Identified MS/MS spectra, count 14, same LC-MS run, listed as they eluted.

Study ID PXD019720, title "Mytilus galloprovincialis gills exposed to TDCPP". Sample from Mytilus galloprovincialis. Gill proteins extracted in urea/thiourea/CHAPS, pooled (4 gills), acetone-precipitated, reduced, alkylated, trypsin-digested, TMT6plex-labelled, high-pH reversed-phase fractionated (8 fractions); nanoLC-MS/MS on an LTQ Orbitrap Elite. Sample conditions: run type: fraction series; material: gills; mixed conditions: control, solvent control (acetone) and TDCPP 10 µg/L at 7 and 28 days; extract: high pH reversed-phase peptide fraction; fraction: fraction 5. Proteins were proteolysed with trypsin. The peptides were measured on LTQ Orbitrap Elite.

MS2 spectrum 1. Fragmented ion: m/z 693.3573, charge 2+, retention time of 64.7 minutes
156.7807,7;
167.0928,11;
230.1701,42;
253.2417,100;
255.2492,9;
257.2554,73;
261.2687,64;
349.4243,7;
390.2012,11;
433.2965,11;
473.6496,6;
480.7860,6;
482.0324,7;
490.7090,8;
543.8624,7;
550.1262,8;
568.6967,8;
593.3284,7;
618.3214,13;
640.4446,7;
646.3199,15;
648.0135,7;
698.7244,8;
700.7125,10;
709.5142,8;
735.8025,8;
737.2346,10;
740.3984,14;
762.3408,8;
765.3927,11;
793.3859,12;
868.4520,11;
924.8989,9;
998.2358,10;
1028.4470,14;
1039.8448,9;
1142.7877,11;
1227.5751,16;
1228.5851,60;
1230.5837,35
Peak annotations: 230.17 = intact tag | 390.20 = b1 | 433.30 = y2 | 593.33 = y3 | 618.32 = a3 | 646.32 = b3 | 740.40 = y4 | 765.39 = a4 | 793.39 = b4 | 868.45 = y5
Call: (+229.16)-C(+57.02)QQFC(+57.02)GK(+229.16) (90%)
Mass error: +0.2 ppm; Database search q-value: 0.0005; Neutral mass: 1384.700 Da

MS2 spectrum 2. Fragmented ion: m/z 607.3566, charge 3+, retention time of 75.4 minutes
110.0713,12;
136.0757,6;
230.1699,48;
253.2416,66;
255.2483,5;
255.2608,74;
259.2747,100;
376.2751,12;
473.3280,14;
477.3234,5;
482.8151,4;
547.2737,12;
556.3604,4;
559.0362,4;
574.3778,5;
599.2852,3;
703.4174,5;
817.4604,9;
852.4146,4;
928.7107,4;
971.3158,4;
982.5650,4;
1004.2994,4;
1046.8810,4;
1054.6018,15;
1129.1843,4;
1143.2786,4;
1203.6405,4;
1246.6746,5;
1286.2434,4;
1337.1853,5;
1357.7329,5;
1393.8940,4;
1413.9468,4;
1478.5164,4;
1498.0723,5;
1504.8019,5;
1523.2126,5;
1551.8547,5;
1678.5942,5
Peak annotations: 230.17 = intact tag | 376.28 = y1 | 473.33 = y2 | 547.27 = b3 | 556.36 = y3-H2O | 574.38 = y3 | 703.42 = y4 | 817.46 = y5 | 1246.67 = b7
Call: (+229.16)-MADK(+229.16)VNETPK(+229.16) (90%)
Mass error: -0.1 ppm; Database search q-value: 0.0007; Neutral mass: 1819.048 Da

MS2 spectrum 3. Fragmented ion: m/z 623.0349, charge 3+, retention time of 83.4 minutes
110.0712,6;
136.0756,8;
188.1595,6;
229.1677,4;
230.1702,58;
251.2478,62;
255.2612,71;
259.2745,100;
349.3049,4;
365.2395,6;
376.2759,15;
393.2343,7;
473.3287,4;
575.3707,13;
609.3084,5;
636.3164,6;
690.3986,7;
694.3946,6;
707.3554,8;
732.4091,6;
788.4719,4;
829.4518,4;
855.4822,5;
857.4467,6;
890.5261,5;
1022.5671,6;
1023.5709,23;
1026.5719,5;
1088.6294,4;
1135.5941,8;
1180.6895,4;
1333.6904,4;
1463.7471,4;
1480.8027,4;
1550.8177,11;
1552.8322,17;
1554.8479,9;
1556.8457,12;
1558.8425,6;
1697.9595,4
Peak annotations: 136.08 = immonium Y | 230.17 = intact tag | 365.24 = a1 | 376.28 = y1 | 393.23 = b1 | 575.37 = y3 | 636.32 = b3 | 690.40 = y4 | 707.36 = b4
Call: (+229.16)-YNEALK(+229.16)DAQK(+229.16) (90%)
Mass error: +0.5 ppm; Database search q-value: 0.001; Neutral mass: 1866.083 Da

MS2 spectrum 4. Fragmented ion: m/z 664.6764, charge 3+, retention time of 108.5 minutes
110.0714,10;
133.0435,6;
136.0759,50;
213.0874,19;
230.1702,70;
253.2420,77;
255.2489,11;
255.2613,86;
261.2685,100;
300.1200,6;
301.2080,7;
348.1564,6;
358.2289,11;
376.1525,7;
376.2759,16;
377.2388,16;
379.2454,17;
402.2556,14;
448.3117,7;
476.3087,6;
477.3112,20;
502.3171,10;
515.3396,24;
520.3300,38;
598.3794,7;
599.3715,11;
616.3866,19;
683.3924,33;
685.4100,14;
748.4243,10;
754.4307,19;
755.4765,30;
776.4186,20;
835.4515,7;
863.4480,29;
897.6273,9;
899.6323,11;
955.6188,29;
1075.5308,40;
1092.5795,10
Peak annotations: 133.04 = immonium C(cam) | 136.08 = immonium Y | 230.17 = intact tag | 300.12 = int. SPD | 301.21 = b1 | 376.15 = int. PDY | 376.28 = y1 | 402.26 = b2 | 502.32 = y3-H2O | 515.34 = b3 | 520.33 = y3 | 598.38 = b4-H2O | 616.39 = b4 | 683.39 = y4 | 748.42 = a5 | 754.43 = y5 | 776.42 = b5 | 835.45 = a6 | 863.45 = b6 | 1075.53 = b8
Call: (+229.16)-ATLTC(+57.02)SPDYAYGSK(+229.16) (99%)
Mass error: -0.1 ppm; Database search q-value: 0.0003; Neutral mass: 1991.007 Da

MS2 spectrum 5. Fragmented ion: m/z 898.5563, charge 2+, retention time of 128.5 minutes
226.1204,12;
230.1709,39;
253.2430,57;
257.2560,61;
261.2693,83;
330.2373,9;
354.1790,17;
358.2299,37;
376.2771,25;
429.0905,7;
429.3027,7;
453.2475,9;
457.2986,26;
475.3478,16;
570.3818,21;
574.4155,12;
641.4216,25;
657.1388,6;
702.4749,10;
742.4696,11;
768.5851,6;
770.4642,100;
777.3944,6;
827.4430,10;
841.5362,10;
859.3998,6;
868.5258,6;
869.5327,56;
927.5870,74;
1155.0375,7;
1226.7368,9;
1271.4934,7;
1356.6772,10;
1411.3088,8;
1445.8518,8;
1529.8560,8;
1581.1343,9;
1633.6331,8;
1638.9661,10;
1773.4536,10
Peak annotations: 226.12 = int. PQ | 230.17 = intact tag | 330.24 = a1 | 354.18 = int. PQQ | 358.23 = b1 | 376.28 = y1 | 429.30 = a2 | 453.25 = int. VPQQ | 457.30 = b2 | 475.35 = y2 | 570.38 = b3 | 574.42 = y3 | 641.42 = b4 | 702.47 = y4 | 742.47 = a5 | 770.46 = b5 | 841.54 = a6 | 869.53 = b6 | 927.59 = y6 | 1226.74 = y9
Call: (+229.16)-QVLAEVPQQVVK(+229.16) (99%)
Mass error: +0.4 ppm; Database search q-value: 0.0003; Neutral mass: 1795.098 Da

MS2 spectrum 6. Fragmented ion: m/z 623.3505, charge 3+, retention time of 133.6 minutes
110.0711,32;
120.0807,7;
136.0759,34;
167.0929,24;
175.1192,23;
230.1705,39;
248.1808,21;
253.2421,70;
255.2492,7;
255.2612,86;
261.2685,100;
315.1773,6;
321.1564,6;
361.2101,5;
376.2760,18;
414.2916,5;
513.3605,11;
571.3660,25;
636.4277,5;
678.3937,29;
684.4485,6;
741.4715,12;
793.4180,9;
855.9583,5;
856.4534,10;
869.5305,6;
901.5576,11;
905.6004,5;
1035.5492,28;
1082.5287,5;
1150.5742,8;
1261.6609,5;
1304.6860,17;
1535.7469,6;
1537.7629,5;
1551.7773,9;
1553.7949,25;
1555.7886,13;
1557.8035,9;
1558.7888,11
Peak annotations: 136.08 = immonium Y | 175.12 = y1 | 230.17 = intact tag | 321.16 = y2-NH3 | 361.21 = b1 | 678.39 = y5 | 793.42 = y6 | 1035.55 = y8 | 1150.57 = y9 | 1304.69 = b7
Call: (+229.16)-MK(+229.16)DLEDNLLYR (99%)
Mass error: +0.9 ppm; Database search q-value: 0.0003; Neutral mass: 1867.030 Da

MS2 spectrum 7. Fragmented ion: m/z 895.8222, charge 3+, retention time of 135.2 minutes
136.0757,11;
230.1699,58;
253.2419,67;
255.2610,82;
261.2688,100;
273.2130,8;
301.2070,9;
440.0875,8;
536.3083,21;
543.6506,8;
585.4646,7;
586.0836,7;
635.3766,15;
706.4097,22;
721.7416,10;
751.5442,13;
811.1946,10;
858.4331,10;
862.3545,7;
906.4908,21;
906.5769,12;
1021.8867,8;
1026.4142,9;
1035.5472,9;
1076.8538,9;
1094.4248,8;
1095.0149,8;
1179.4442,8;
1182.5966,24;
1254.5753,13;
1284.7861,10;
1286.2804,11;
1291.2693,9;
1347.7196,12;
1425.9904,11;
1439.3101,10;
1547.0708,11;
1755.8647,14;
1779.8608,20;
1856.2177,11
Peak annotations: 230.17 = intact tag | 273.21 = a1 | 301.21 = b1 | 536.31 = y2 | 635.38 = y3 | 706.41 = y4 | 906.49 = y6 | 906.58 = b4 | 1035.55 = y7 | 1182.60 = y8 | 1779.86 = y14
Call: (+229.16)-ATFK(+229.16)PENASVFEAEAVC(+57.02)K(+229.16) (90%)
Mass error: -0.2 ppm; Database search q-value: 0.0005; Neutral mass: 2684.445 Da

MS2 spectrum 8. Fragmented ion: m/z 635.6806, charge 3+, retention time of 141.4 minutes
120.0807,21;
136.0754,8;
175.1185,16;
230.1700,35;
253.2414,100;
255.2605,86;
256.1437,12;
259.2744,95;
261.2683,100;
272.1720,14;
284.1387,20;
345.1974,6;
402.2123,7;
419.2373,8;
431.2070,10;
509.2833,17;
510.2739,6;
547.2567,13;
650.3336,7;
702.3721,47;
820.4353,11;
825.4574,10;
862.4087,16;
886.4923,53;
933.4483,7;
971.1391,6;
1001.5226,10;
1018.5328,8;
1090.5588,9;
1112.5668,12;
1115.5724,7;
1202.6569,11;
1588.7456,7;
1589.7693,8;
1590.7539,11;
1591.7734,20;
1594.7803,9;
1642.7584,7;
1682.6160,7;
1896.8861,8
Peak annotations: 120.08 = immonium F | 175.12 = y1 | 230.17 = intact tag | 272.17 = y2 | 345.20 = b1 | 402.21 = y3-NH3 | 419.24 = y3 | 431.21 = int. PWF | 510.27 = b5(2+) | 547.26 = b3 | 702.37 = y5 | 886.49 = y7 | 1001.52 = y8
Call: (+229.16)-DSDK(+229.16)DAIPWFPR (99%)
Mass error: +0.1 ppm; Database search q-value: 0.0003; Neutral mass: 1904.020 Da

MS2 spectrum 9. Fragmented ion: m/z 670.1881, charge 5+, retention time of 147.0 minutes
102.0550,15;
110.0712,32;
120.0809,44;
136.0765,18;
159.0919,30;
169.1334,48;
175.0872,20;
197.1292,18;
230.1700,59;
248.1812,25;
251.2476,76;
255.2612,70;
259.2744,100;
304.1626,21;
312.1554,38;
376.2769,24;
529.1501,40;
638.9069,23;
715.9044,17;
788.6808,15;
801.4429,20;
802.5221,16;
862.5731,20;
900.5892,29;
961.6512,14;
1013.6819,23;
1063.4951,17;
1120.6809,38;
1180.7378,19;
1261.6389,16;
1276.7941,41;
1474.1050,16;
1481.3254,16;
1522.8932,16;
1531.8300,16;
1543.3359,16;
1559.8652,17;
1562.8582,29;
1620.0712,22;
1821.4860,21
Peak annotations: 102.06 = immonium E | 120.08 = immonium F | 230.17 = intact tag | 312.16 = int. PVD | 376.28 = y1 | 638.91 = y7(2+) | 715.90 = b9(2+) | 862.57 = y3 | 900.59 = b4 | 961.65 = y4 | 1013.68 = b5 | 1276.79 = y7
Call: (+229.16)-K(+229.16)DVVIAEC(+57.02)GSLPVDEPFAVEK(+229.16)K(+229.16) (90%)
Mass error: +0.4 ppm; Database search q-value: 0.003; Neutral mass: 3345.904 Da

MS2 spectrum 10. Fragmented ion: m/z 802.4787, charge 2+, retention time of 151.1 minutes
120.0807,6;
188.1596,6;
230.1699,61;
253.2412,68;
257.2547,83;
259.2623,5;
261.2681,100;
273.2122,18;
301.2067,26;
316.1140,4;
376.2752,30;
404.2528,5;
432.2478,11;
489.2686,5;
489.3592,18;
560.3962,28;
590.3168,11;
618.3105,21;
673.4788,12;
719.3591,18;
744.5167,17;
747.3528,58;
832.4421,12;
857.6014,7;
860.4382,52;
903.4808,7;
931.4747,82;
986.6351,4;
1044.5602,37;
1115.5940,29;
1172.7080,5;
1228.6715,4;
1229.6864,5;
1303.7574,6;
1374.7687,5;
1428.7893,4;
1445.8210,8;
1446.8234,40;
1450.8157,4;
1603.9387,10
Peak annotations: 230.17 = intact tag | 273.21 = a1 | 301.21 = b1 | 316.11 = int. GEE | 376.28 = y1 | 404.25 = a2 | 432.25 = b2 | 489.27 = b3 | 489.36 = y2 | 560.40 = y3 | 590.32 = a4 | 618.31 = b4 | 673.48 = y4 | 719.36 = a5 | 744.52 = y5 | 747.35 = b5 | 832.44 = a6 | 857.60 = y6 | 860.44 = b6 | 903.48 = a7 | 931.47 = b7 | 986.64 = y7 | 1044.56 = b8 | 1115.59 = b9 | 1172.71 = y9 | 1228.67 = b10 | 1303.76 = y10 | 1603.94 = parent
Call: (+229.16)-AMGEELAIAIK(+229.16) (99%)
Mass error: +0.5 ppm; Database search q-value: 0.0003; Neutral mass: 1602.943 Da

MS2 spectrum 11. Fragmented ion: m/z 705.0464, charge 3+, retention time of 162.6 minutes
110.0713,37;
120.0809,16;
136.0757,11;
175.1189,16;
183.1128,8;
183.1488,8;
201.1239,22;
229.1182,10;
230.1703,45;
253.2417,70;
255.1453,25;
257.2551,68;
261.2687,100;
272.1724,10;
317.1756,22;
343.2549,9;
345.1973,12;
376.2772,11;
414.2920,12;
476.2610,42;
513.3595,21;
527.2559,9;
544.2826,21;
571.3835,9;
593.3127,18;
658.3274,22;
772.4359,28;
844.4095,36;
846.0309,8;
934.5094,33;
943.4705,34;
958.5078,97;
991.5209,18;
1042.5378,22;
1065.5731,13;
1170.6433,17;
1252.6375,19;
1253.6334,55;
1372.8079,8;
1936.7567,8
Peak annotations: 175.12 = y1 | 230.17 = intact tag | 343.25 = b1 | 414.29 = b2 | 513.36 = b3 | 527.26 = y5-NH3 | 544.28 = y5 | 658.33 = y6 | 772.44 = b6 | 844.41 = y7 | 943.47 = y8 | 958.51 = b8 | 1042.54 = y9 | 1170.64 = b10 | 1252.64 = y11-H2O | 1253.63 = y11-NH3
Call: (+229.16)-IAVGSDADIVVWNPNASR (99%)
Mass error: +0.3 ppm; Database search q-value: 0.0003; Neutral mass: 2112.117 Da

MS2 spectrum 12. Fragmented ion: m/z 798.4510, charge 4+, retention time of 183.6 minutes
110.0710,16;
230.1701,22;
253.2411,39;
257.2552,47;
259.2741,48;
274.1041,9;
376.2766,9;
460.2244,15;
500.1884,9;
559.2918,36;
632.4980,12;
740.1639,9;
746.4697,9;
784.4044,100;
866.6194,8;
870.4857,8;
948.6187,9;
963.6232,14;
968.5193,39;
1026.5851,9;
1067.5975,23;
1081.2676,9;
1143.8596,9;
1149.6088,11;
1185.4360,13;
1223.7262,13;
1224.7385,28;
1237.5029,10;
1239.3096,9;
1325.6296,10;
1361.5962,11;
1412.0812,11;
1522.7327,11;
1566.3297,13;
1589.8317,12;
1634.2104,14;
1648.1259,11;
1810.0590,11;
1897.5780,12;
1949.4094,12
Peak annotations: 230.17 = intact tag | 274.10 = int. TDG | 376.28 = y1 | 460.22 = b2 | 559.29 = b3 | 784.40 = b5 | 963.62 = y4 | 968.52 = b7 | 1067.60 = b8 | 1223.73 = y6
Call: (+229.16)-DDVPQIAVIITDGVSTNPYETK(+229.16)K(+229.16) (90%)
Mass error: +0.2 ppm; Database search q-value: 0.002; Neutral mass: 3189.775 Da

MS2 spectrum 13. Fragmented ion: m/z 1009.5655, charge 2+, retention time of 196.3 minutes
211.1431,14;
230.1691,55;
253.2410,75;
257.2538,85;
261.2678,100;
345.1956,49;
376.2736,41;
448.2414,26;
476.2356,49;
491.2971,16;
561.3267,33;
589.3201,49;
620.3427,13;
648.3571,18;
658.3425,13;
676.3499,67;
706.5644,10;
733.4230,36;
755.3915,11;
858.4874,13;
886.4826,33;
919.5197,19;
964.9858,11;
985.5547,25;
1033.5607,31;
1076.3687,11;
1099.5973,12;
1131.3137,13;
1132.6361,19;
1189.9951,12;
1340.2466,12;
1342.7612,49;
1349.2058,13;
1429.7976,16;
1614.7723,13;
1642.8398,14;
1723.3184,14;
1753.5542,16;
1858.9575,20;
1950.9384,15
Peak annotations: 211.14 = int. PL | 230.17 = intact tag | 345.20 = b1 | 376.27 = y1 | 448.24 = a2 | 476.24 = b2 | 491.30 = y2 | 561.33 = a3 | 589.32 = b3 | 620.34 = y3 | 648.36 = a4 | 658.34 = b4-H2O | 676.35 = b4 | 733.42 = y4 | 755.39 = b5-H2O | 858.49 = a6 | 886.48 = b6 | 919.52 = y6 | 985.55 = b7 | 1033.56 = y7 | 1099.60 = b8 | 1132.64 = y8 | 1342.76 = y10 | 1429.80 = y11 | 1642.84 = b13
Call: (+229.16)-DMLSPLVNSVIEDK(+229.16) (99%)
Mass error: -0.3 ppm; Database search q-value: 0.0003; Neutral mass: 2017.116 Da

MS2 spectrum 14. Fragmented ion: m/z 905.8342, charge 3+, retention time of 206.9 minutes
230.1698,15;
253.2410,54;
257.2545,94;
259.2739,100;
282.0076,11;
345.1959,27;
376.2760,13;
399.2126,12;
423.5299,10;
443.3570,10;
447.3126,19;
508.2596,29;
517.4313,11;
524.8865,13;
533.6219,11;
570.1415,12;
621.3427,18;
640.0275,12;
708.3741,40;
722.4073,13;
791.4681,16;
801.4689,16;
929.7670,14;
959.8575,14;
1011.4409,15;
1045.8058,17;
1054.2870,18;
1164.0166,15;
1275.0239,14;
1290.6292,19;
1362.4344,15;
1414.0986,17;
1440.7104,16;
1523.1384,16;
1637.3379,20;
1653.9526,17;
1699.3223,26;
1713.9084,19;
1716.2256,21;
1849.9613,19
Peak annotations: 230.17 = intact tag | 345.20 = b1 | 376.28 = y1 | 447.31 = y2 | 508.26 = b2 | 621.34 = b3 | 708.37 = b4 | 1290.63 = b10
Call: (+229.16)-DYLSPEALGDLYK(+229.16)DMVAK(+229.16) (90%)
Mass error: -0.1 ppm; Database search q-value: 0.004; Neutral mass: 2714.481 Da